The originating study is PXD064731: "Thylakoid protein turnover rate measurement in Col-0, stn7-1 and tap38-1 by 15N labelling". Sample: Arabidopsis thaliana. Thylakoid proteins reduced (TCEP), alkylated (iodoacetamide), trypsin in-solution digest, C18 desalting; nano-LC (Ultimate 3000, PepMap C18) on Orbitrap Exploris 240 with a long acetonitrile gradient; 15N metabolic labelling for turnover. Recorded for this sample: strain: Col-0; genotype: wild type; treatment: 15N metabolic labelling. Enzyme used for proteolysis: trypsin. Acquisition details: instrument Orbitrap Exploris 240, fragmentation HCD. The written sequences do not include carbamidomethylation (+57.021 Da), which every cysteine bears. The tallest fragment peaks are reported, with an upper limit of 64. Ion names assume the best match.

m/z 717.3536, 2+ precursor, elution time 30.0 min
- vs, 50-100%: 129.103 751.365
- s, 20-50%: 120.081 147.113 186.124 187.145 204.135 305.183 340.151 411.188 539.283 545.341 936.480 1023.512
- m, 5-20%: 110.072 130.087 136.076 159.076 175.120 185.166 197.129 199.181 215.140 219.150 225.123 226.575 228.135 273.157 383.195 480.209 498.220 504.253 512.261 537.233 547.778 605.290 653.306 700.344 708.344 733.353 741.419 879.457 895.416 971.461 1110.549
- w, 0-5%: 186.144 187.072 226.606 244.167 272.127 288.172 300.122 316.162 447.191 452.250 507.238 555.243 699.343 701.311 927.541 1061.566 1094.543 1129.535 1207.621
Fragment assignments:
  147.113 y1
  204.135 y2
  305.183 y3
  452.250 y4
  539.283 y5
  751.365 y7
  879.457 y8
  936.480 y9
  1023.512 y10
  512.261 y10++
  1094.543 y11
  547.778 y11++
  605.290 y12++
  225.123 b2
  340.151 b3
  411.188 b4
  498.220 b5
  555.243 b6
  895.416 b9
  129.103 y1-H2O
  130.087 y1-NH3
  186.124 y2-H2O
  733.353 y7-H2O
  480.209 b5-H2O
  537.233 b6-H2O
  197.129 a2
  383.195 a4
  708.344 parent-H2O++
  159.076 internal AS
  187.072 internal DA
  273.157 internal SGK
  300.122 internal PDS
  447.191 internal PDSF
  120.081 imm(F)
Likeliest peptide: (pyro)-QLDASGKPDSFTGK
Estimated probability: 99%
Theoretical neutral mass: 1432.6834 Da
Explained intensity: 76%
Backbone bonds with an ion: 11 of 13
Taxon: Arabidopsis thaliana